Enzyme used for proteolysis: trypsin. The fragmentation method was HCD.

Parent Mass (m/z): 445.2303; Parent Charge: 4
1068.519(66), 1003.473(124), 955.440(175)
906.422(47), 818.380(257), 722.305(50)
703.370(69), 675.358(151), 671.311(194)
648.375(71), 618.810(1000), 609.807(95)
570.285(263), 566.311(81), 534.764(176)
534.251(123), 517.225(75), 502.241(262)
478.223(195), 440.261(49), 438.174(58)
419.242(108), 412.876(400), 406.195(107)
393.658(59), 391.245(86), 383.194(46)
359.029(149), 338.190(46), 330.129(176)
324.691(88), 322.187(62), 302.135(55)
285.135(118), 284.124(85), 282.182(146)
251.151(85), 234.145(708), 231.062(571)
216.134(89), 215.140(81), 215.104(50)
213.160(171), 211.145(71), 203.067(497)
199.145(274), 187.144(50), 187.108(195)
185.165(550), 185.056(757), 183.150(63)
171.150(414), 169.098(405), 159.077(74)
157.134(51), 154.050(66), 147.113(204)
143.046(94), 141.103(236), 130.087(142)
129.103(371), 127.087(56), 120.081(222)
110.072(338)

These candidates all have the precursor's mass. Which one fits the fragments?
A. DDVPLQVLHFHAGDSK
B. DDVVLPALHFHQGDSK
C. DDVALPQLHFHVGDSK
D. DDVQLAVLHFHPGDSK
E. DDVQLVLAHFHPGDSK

The peptide is DDVVLPALHFHQGDSK (B). Per candidate, the matched b and y ions number 5 for A, 16 for B, 5 for C, 5 for D and 5 for E.

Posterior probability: 0.99
Identified fragments: 618.81 = y11++, 234.15 = y2, 231.06 = b2, 185.17 = internal VL-CO, 203.07 = a2, 171.15 = internal VV-CO, 169.10 = internal PA, 412.88 = y11+++, 129.10 = y1-H2O, 110.07 = H immonium, 199.15 = internal VV, 570.29 = y10++, 818.38 = y7, 141.10 = internal PA-CO, 120.08 = F immonium, 147.11 = y1, 187.11 = internal DV-CO, 478.22 = y8++, 671.31 = y6, 534.76 = y9++, 330.13 = b3, 955.44 = y8, 213.16 = internal VL, 675.36 = y12++, 282.18 = internal LPA, 130.09 = y1-NH3, 534.25 = y5, 285.14 = internal HF, 419.24 = internal PALH, 406.20 = y4, 609.81 = y11-H2O++, 216.13 = y2-H2O, 251.15 = internal LH, 566.31 = internal PALHF, 517.23 = y5-NH3, 211.15 = internal LP, 703.37 = internal PALHFH, 1068.52 = y9, 183.15 = internal LP-CO, 322.19 = internal ALH, 438.17 = internal HQGD, 302.14 = a3, 215.10 = internal DV